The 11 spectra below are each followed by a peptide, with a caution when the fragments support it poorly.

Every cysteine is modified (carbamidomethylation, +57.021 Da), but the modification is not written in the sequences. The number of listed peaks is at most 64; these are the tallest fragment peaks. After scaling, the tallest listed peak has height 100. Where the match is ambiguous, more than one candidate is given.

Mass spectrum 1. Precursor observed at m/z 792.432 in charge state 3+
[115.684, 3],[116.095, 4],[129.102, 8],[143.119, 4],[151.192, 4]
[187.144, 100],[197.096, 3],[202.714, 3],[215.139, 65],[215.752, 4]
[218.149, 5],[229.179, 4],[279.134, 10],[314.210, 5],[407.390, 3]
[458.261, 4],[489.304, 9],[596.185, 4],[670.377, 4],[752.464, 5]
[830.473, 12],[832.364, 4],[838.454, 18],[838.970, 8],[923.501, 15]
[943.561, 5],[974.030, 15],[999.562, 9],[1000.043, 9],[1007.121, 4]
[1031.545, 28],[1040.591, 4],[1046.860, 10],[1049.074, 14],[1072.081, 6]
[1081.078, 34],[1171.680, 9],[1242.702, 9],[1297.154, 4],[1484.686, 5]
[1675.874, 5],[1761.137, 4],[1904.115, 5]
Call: TIVDTGIGM(+15.99)TKADLINNLGTIAK - 0.50; or TLVDTGIGM(+15.99)TKADLINNLGTIAK - 0.50
The sequence fits with Ile and with Leu.
Peak labels for the first candidate: [(129.10, "y1-H2O"), (187.14, "a2"), (215.14, "b2"), (218.15, "y2"), (314.21, "b3"), (489.30, "y5"), (830.47, "y8"), (838.45, "y16++"), (923.50, "y18++"), (943.56, "y9"), (974.03, "y19++"), (1031.55, "y20++"), (1049.07, "y21-CH4SO++"), (1072.08, "y21-H2O++"), (1081.08, "y21++"), (1171.68, "y11"), (1242.70, "y12"), (1675.87, "y16")]

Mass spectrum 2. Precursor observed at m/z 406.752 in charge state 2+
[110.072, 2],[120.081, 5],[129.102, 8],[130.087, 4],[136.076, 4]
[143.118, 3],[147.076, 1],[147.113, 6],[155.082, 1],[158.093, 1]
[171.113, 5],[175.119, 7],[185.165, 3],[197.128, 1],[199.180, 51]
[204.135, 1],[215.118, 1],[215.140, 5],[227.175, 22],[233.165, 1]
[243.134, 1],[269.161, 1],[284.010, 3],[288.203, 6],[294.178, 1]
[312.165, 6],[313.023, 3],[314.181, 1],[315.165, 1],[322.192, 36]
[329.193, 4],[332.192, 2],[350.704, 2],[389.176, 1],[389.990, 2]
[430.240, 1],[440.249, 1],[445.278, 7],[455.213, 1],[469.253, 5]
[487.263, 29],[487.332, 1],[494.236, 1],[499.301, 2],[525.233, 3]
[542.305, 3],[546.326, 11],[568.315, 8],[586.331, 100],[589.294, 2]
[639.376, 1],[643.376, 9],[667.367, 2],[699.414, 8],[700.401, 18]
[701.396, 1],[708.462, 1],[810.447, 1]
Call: ILVGTPGR - 0.50; or IIVGTPGR - 0.50
The sequence fits with Ile and with Leu.
Peak labels for the first candidate: [(155.08, "int(PG)"), (158.09, "y1-NH3"), (175.12, "y1"), (199.18, "a2"), (227.18, "b2"), (312.17, "y3-NH3"), (329.19, "y3"), (430.24, "y4"), (469.25, "y5-H2O"), (487.26, "y5"), (568.32, "y6-H2O"), (586.33, "y6"), (699.41, "y7")]

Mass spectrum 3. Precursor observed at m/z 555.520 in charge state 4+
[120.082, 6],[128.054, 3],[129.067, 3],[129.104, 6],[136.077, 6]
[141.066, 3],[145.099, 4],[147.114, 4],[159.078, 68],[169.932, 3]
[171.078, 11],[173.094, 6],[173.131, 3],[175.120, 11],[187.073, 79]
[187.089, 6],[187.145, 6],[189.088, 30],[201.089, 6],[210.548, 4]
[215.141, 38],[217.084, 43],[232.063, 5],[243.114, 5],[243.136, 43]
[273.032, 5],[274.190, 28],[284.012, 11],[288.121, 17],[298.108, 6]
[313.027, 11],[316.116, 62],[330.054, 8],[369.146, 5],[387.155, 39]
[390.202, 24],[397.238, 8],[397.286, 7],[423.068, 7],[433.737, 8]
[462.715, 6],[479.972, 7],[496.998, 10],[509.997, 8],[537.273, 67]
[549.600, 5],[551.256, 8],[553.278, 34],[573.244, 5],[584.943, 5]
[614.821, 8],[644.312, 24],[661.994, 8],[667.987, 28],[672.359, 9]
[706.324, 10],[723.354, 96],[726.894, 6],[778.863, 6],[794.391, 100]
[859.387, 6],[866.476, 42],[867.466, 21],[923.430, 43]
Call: (+42.01)-EALAEQNRRDAEAWFNEK - 0.90
Modified residues: acetylation on the N-terminus | Calculated monoisotopic mass: 2218.0403 Da | Order taken from the database: E1-A11, N16-E17
Peak labels: [(120.08, "immonium F"), (129.10, "y1-H2O"), (147.11, "y1"), (187.09, "y3-NH3++"), (298.11, "int(DAE-H2O)"), (316.12, "int(DAE)"), (387.16, "int(DAEA)"), (390.20, "y3"), (537.27, "y4"), (706.32, "y5-NH3"), (723.35, "y5"), (794.39, "y6"), (923.43, "y7")]

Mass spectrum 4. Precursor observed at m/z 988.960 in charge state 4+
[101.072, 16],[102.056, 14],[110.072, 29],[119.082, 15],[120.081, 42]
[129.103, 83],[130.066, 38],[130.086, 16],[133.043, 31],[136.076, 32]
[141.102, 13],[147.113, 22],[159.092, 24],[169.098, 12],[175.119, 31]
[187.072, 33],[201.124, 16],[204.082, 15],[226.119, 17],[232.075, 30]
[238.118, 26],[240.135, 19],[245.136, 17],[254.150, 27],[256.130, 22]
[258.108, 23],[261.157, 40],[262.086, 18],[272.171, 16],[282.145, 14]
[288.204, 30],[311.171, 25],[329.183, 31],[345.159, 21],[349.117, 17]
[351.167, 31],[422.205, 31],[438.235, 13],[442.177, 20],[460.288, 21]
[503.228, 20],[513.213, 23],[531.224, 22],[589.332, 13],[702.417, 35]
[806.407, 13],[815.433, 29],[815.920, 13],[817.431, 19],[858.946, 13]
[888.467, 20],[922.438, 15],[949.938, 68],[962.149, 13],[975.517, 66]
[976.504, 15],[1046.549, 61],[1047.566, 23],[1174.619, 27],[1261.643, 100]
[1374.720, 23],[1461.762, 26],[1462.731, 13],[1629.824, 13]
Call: (+43.01)-EHSECICHICLVEHKTCSPASLSQASADLEATLR - 0.90
Modified residues: carbamylation on the N-terminus | Calculated monoisotopic mass: 3951.7972 Da | Source protein: E3 ubiquitin/ISG15 ligase TRIM25 (TRIM25, Q14258) | Species: Homo sapiens | Order taken from the database: E1-C17, P19-A20, A31-T32
Peak labels: [(101.07, "immonium Q"), (102.06, "immonium E"), (110.07, "immonium H"), (133.04, "immonium C(cam)"), (175.12, "y1"), (238.12, "int(SPA-H2O)"), (256.13, "int(SPA)"), (288.20, "y2"), (311.17, "int(LSQ-H2O)"), (329.18, "int(LSQ)"), (349.12, "int(TCS)"), (460.29, "y4"), (589.33, "y5"), (702.42, "y6"), (815.43, "y16++"), (817.43, "y7"), (858.95, "y17++"), (888.47, "y8"), (975.52, "y9"), (1046.55, "y10"), (1174.62, "y11"), (1261.64, "y12"), (1374.72, "y13"), (1461.76, "y14"), (1629.82, "y16")]

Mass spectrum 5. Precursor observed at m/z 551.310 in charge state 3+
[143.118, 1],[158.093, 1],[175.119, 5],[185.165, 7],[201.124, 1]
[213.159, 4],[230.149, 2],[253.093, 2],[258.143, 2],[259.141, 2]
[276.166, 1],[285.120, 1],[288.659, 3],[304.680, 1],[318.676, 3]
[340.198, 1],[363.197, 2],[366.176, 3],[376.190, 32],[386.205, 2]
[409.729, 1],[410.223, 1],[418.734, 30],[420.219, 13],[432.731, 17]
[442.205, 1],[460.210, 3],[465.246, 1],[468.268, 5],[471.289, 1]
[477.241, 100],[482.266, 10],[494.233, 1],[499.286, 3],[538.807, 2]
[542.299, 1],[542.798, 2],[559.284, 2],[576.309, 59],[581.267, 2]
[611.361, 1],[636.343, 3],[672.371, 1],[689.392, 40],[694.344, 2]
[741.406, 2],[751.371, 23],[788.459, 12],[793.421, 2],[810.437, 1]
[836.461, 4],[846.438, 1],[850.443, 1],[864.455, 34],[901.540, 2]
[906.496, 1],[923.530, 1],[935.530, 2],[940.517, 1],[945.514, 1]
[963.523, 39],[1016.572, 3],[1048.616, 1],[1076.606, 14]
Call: (+42.01)-KSQIHDIVLVGGSTR - 0.99
Modified residues: acetylation on the N-terminus | Calculated monoisotopic mass: 1650.9053 Da | Source protein: Heat shock cognate 71 kDa protein (HSPA8, P11142) | Species: Homo sapiens | Order taken from the database: none
Peak labels: [(143.12, "a1"), (158.09, "y1-NH3"), (175.12, "y1"), (185.17, "int(IV-CO)"), (213.16, "int(IV)"), (230.15, "a2"), (253.09, "int(HD)"), (258.14, "b2"), (259.14, "y2-NH3"), (276.17, "y2"), (288.66, "y6++"), (318.68, "b5++"), (363.20, "y3"), (366.18, "int(IHD)"), (376.19, "b6++"), (386.21, "b3"), (420.22, "y4"), (432.73, "b7++"), (460.21, "y5-NH3"), (465.25, "int(HDIV)"), (471.29, "a4"), (477.24, "y5"), (482.27, "b8++"), (494.23, "int(QIHD)"), (499.29, "b4"), (538.81, "b9++"), (559.28, "y6-NH3"), (576.31, "y6"), (636.34, "b5"), (672.37, "y7-NH3"), (689.39, "y7"), (741.41, "y14++"), (751.37, "b6"), (788.46, "y8"), (836.46, "a7"), (846.44, "b7-H2O"), (864.46, "b7"), (901.54, "y9"), (935.53, "a8"), (945.51, "b8-H2O"), (963.52, "b8"), (1016.57, "y10"), (1048.62, "a9"), (1076.61, "b9")]

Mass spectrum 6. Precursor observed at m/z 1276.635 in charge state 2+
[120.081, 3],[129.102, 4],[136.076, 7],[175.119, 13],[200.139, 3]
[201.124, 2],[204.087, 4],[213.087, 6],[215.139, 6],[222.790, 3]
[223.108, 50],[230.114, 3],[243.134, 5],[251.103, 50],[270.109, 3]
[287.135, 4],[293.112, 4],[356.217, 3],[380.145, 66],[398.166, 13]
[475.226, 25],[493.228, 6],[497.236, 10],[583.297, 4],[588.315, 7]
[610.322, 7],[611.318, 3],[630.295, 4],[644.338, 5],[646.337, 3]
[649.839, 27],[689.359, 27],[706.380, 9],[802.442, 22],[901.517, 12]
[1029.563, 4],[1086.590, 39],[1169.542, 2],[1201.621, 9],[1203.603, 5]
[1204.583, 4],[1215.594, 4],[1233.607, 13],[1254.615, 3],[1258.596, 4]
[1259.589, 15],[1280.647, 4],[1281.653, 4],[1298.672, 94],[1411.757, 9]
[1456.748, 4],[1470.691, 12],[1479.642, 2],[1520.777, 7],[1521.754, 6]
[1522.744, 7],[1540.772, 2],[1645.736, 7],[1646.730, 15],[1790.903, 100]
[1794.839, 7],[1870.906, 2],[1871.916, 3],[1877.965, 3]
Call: (+43.01)-SSSSLEKSYELPDGQVITIGNER - 0.90
Modified residues: carbamylation on the N-terminus | Calculated monoisotopic mass: 2551.2402 Da | Order taken from the database: S1-K7, S8-E10, G20-E22
Peak labels: [(136.08, "immonium Y"), (175.12, "y1"), (201.12, "int(SL)"), (213.09, "int(PD)"), (215.14, "int(IT)"), (223.11, "int(SY-CO)"), (243.13, "int(LE)"), (251.10, "int(SY)"), (270.11, "int(PDG)"), (287.14, "y2-NH3"), (293.11, "int(YE)"), (380.15, "int(SYE)"), (398.17, "int(PDGQ)"), (475.23, "y4"), (493.23, "int(SYEL)"), (497.24, "int(PDGQV)"), (588.32, "y5"), (610.32, "int(PDGQVI)"), (649.84, "y12++"), (689.36, "y6"), (706.38, "y13++"), (802.44, "y7"), (901.52, "y8"), (1029.56, "y9"), (1086.59, "y10"), (1201.62, "y11"), (1281.65, "y12-NH3"), (1298.67, "y12"), (1411.76, "y13"), (1790.90, "y16")]

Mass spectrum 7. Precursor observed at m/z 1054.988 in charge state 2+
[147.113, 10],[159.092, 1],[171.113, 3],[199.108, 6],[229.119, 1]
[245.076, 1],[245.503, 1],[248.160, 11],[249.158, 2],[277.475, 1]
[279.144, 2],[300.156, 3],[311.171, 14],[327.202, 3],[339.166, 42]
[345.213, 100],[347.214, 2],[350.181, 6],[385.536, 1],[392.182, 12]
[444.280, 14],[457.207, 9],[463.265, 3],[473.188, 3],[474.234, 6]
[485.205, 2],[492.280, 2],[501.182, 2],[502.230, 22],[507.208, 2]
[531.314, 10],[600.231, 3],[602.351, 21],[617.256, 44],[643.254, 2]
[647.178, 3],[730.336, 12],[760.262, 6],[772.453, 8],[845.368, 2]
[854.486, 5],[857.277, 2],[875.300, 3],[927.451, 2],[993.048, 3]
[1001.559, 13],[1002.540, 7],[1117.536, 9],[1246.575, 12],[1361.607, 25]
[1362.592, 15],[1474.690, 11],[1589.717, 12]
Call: QNLYDLDEDDDGIASVPTK with an M+1 precursor - 0.90
Modified residues: none | Calculated monoisotopic mass: 2106.9593 Da | Source protein: Polymerase delta-interacting protein 3 (POLDIP3, Q9BY77) | Species: Homo sapiens | Order taken from the database: Q1-Y4, G12-I13
Peak labels: [(147.11, "y1"), (171.11, "int(GI)"), (199.11, "int(PT)"), (229.12, "int(DL)"), (245.08, "int(DE)"), (248.16, "y2"), (327.20, "y3-H2O"), (339.17, "b3-NH3"), (345.21, "y3"), (392.18, "int(LYD)"), (444.28, "y4"), (473.19, "int(DLDE)"), (502.23, "b4-NH3"), (507.21, "int(YDLD)"), (531.31, "y5"), (602.35, "y6"), (617.26, "b5-NH3"), (730.34, "b6-NH3"), (772.45, "y8"), (845.37, "b7-NH3"), (1117.54, "y11"), (1246.58, "y12"), (1361.61, "y13"), (1474.69, "y14"), (1589.72, "y15")]

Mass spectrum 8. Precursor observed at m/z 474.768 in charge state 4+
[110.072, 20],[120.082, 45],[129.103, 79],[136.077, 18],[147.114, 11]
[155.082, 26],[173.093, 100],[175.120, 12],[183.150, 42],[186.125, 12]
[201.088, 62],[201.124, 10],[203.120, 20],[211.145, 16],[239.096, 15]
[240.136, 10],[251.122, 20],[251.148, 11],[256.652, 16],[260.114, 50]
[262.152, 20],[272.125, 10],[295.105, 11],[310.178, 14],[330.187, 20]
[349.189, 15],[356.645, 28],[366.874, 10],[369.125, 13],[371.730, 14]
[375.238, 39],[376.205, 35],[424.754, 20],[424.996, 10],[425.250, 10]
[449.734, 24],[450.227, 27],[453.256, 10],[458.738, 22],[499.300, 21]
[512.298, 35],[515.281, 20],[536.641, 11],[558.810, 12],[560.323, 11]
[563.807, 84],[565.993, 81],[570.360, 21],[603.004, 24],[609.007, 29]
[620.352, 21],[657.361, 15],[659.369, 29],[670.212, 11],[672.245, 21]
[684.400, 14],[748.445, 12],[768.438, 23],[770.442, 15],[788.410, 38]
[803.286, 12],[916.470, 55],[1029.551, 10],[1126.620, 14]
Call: (+42.01)-ASEAKKLPIQEFHLSR - 0.99
Modified residues: acetylation on the N-terminus | Calculated monoisotopic mass: 1895.0265 Da | Source protein: Flap endonuclease 1 (FEN1, P39748) | Species: Homo sapiens | Order taken from the database: A1-S2, E3-A4
Peak labels: [(110.07, "immonium H"), (120.08, "immonium F"), (173.09, "a2"), (175.12, "y1"), (183.15, "int(LP-CO)"), (201.09, "b2"), (201.12, "int(LS)"), (211.15, "int(LP)"), (256.65, "y4++"), (262.15, "y2"), (330.19, "y5++"), (375.24, "y3"), (376.21, "y9+++"), (425.25, "b8-H2O++"), (449.73, "y7-H2O++"), (450.23, "y7-NH3++"), (458.74, "y7++"), (499.30, "y12+++"), (512.30, "y4"), (515.28, "y8++"), (563.81, "y9++"), (565.99, "y14+++"), (620.35, "y10++"), (657.36, "b6"), (659.37, "y5"), (684.40, "y11++"), (748.45, "y12++"), (770.44, "b7"), (788.41, "y6"), (916.47, "y7"), (1029.55, "y8")]

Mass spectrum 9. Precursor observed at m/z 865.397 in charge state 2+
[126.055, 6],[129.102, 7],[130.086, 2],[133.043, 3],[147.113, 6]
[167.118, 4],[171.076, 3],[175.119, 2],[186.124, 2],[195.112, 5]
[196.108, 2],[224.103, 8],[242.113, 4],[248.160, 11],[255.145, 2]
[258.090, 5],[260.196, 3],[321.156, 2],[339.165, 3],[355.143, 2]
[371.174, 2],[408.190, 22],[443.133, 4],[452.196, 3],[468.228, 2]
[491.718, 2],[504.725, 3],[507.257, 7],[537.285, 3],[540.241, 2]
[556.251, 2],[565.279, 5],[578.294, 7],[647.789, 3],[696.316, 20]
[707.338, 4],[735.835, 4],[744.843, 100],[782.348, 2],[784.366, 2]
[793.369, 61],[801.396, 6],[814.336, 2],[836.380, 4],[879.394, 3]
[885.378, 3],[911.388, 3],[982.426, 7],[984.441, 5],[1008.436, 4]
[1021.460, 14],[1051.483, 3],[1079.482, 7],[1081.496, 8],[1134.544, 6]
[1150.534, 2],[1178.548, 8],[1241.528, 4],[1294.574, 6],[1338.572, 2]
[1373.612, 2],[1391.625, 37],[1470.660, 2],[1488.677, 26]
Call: GSPPPCLGQEEAVCTK - 0.99
Modified residues: only the fixed ones | Calculated monoisotopic mass: 1728.7811 Da | Source protein: A-kinase anchor protein 12 (AKAP12, Q02952) | Species: Homo sapiens | Order taken from the database: G1-S2, G8-Q9
Peak labels: [(129.10, "y1-H2O"), (130.09, "y1-NH3"), (133.04, "immonium C(cam)"), (147.11, "y1"), (167.12, "int(PP-CO)"), (195.11, "int(PP)"), (224.10, "b3-H2O"), (242.11, "b3"), (248.16, "y2"), (258.09, "int(PC)"), (321.16, "b4-H2O"), (339.17, "b4"), (355.14, "int(PPC)"), (371.17, "int(PCL)"), (408.19, "y3"), (452.20, "int(PPPC)"), (468.23, "int(PPCL)"), (507.26, "y4"), (556.25, "int(PCLGQ)"), (565.28, "int(PPPCL)"), (578.29, "y5"), (647.79, "y11++"), (696.32, "y12++"), (707.34, "y6"), (735.84, "y13-H2O++"), (744.84, "y13++"), (784.37, "y14-H2O++"), (793.37, "y14++"), (836.38, "y7"), (1021.46, "y9"), (1134.54, "y10"), (1294.57, "y11"), (1373.61, "y12-H2O"), (1391.63, "y12"), (1470.66, "y13-H2O"), (1488.68, "y13")]

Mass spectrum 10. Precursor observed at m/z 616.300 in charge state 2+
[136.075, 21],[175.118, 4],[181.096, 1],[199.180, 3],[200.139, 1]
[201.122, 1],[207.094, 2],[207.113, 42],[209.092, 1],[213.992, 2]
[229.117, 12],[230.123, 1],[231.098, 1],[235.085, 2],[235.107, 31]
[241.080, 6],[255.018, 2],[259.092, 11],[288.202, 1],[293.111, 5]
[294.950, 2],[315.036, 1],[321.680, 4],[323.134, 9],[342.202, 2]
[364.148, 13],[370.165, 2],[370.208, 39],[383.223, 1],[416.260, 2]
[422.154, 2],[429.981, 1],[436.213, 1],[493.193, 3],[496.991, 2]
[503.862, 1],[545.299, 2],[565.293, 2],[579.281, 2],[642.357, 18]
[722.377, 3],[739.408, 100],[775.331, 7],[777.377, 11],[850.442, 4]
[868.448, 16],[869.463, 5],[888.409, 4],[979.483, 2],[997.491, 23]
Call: AYEEPPEQLR - 0.99
Modified residues: none | Calculated monoisotopic mass: 1230.5881 Da | Source protein: Cell surface A33 antigen (GPA33, Q99795) | Species: Homo sapiens | Order taken from the database: A1-Y2
Peak labels: [(136.08, "immonium Y"), (175.12, "y1"), (207.11, "a2"), (231.10, "int(EE-CO)"), (235.11, "b2"), (241.08, "int(EE-H2O)"), (259.09, "int(EE)"), (288.20, "y2"), (293.11, "int(YE)"), (321.68, "y5++"), (364.15, "b3"), (370.21, "y6++"), (416.26, "y3"), (422.15, "int(YEE)"), (493.19, "b4"), (545.30, "y4"), (565.29, "int(PPEQL)"), (642.36, "y5"), (722.38, "y6-NH3"), (739.41, "y6"), (850.44, "y7-H2O"), (868.45, "y7"), (979.48, "y8-H2O"), (997.49, "y8")]

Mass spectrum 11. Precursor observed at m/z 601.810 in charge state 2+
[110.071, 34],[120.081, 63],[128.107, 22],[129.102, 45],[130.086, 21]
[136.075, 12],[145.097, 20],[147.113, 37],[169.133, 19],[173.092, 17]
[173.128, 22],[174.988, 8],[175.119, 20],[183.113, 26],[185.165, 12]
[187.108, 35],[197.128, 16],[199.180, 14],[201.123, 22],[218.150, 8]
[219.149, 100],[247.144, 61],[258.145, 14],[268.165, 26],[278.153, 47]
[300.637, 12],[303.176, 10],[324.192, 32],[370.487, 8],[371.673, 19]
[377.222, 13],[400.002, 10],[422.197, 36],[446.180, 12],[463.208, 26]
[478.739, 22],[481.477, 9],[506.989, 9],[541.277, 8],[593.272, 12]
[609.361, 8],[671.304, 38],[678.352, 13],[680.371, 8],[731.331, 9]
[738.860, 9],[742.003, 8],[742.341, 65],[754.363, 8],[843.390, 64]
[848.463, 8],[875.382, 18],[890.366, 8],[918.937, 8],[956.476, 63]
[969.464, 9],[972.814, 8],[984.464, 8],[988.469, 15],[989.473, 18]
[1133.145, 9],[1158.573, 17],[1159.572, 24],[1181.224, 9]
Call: FVLTAAHCAGR - 0.99
Modified residues: only the fixed ones | Calculated monoisotopic mass: 1201.6026 Da | Source protein: Chymase (CMA1, P23946) | Species: Homo sapiens | Order taken from the database: F1-V2, A9-G10
Peak labels: [(110.07, "immonium H"), (120.08, "immonium F"), (145.10, "int(TA-CO)"), (173.09, "int(TA)"), (175.12, "y1"), (219.15, "a2"), (247.14, "b2"), (300.64, "y5++"), (303.18, "y3"), (371.67, "y7++"), (422.20, "y8++"), (446.18, "y4-NH3"), (463.21, "y4"), (478.74, "y9++"), (671.30, "y6"), (742.34, "y7"), (843.39, "y8"), (956.48, "y9")]

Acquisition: This one is from Homo sapiens. Note that fragmentation was by HCD.